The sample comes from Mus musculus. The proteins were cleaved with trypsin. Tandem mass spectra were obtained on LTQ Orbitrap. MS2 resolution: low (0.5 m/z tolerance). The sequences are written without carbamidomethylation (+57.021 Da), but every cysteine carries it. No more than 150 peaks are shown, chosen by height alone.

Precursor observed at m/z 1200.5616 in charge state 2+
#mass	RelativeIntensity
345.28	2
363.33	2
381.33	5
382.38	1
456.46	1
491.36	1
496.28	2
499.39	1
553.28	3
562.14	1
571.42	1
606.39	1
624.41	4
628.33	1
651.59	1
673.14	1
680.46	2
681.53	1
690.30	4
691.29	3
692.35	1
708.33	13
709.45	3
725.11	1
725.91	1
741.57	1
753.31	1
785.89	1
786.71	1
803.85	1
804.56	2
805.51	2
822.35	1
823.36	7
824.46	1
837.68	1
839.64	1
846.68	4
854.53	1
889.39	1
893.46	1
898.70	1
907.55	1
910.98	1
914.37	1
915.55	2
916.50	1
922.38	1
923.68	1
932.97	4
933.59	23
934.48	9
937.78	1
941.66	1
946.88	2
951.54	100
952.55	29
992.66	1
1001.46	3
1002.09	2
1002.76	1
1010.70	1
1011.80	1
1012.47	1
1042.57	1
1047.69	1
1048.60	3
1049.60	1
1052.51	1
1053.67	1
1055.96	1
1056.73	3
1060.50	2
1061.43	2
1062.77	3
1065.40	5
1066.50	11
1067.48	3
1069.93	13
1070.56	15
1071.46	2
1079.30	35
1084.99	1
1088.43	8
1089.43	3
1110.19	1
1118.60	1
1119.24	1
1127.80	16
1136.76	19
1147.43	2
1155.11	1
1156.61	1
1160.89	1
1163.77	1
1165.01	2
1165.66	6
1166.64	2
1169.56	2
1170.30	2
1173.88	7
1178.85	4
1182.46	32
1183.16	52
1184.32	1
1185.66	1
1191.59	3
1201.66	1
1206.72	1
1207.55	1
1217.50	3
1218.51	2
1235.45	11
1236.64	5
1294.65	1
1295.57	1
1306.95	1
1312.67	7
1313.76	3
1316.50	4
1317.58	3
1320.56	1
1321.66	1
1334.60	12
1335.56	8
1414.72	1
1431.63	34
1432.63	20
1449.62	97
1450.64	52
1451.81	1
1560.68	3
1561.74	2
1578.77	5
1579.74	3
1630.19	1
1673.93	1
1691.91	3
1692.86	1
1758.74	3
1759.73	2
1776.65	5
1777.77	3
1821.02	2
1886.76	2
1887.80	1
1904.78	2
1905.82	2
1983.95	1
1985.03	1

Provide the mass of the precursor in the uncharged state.
2399.109 Da [(m/z − 1.00728) × 2].

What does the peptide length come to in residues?
Length: 20 residues.

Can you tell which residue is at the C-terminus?
The residue is lysine (K).

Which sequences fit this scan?
EFTMAEIEHFVDPTEKDHPK
Estimated probability: 0.99

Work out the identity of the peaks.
{"381.33": "y3", "624.41": "y5", "951.54": "y8", "1066.50": "y9", "1165.66": "y10", "1312.67": "y11", "1578.77": "y13", "1691.91": "y14", "1088.43": "b9", "1235.45": "b10", "1334.60": "b11", "1776.65": "b15", "1904.78": "b16", "1079.30": "b18^2+", "363.33": "y3-H2O", "1048.60": "y9-H2O", "1560.68": "y13-H2O", "1217.50": "b10-H2O", "1316.50": "b11-H2O", "1431.63": "b12-H2O", "1758.74": "b15-H2O", "1886.76": "b16-H2O", "1069.93": "b18-H2O^2+", "1060.50": "a9", "933.59": "y8-H2O or b8-H2O", "1070.56": "b9-H2O or b18-NH3^2+", "1449.62": "y12 or b12", "1191.59": "precursor-H2O^2+", "382.38": "y3 isotope", "952.55": "y8 isotope", "1049.60": "y9-H2O isotope", "1067.48": "y9 isotope", "1089.43": "b9 isotope", "1166.64": "y10 isotope", "1236.64": "b10 isotope", "1313.76": "y11 isotope", "1335.56": "b11 isotope", "1579.74": "y13 isotope", "1692.86": "y14 isotope", "1759.73": "b15-H2O isotope", "1777.77": "b15 isotope", "1905.82": "b16 isotope"}

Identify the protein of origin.
Glycine--tRNA ligase (Gars1, Q9CZD3), residues 335 to 354.

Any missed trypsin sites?
Missed sites: 1, after K16.

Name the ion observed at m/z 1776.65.
Identity of m/z 1776.65: b15 - the first 15 residues (EFTMAEIEHFVDPTE), charge 1+.